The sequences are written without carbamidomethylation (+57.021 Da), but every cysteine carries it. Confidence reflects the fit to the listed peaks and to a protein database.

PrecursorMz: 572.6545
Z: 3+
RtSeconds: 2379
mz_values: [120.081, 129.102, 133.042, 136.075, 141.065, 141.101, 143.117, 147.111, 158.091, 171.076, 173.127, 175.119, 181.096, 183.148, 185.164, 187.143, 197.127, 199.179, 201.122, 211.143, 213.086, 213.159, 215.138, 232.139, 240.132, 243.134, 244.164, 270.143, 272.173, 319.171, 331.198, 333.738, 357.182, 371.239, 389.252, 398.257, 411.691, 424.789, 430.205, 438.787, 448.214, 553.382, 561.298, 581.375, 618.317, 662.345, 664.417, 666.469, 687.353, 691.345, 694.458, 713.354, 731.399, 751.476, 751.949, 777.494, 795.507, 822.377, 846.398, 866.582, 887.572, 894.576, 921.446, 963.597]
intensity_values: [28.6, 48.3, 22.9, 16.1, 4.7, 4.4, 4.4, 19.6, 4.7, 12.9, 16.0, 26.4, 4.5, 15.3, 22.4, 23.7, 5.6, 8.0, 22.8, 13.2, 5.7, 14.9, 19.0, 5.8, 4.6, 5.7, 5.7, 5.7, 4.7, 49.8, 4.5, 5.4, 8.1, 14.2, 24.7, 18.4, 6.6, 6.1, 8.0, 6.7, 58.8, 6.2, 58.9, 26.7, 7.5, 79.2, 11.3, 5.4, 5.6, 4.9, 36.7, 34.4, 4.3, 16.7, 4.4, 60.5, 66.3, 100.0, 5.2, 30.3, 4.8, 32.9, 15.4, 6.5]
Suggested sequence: LTRPILTVCTLESGR
P(correct): 99%
Chemical formula: C73H130N22O23S; Precursor error: +1.0 ppm; Cleavages seen: 12 of 14; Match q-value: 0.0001; Source protein: pyruvate kinase (TGGT1_299070, S7UMH6); Protein positions: 974-988; Taxon: Toxoplasma gondii; Stretches of unproven order: L1-T2, P4-I5
Marked peaks: immonium C(cam) 133.042; y1-NH3 158.091; internal TV-CO 173.127; y1 175.119; internal PI-CO 183.148; a2 187.143; b2-H2O 197.127; internal TV 201.122; internal PI 211.143; b2 215.138; y2 232.139; internal LE 243.134; y3 319.171; b3 371.239; b7-H2O^2 389.252; b7^2 398.257; y7^2 411.691; y4-H2O 430.205; b8-H2O^2 438.787; y4 448.214; a5 553.382; y5 561.298; b5 581.375; y6 662.345; a6 666.469; b6 694.458; b7-H2O 777.494; b7 795.507; y7 822.377; a8 866.582; b8 894.576; y8 921.446

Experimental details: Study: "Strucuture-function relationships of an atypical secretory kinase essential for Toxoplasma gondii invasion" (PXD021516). Material from Toxoplasma gondii GT1 was analysed. The protease used was trypsin. Data acquired on Q Exactive Plus.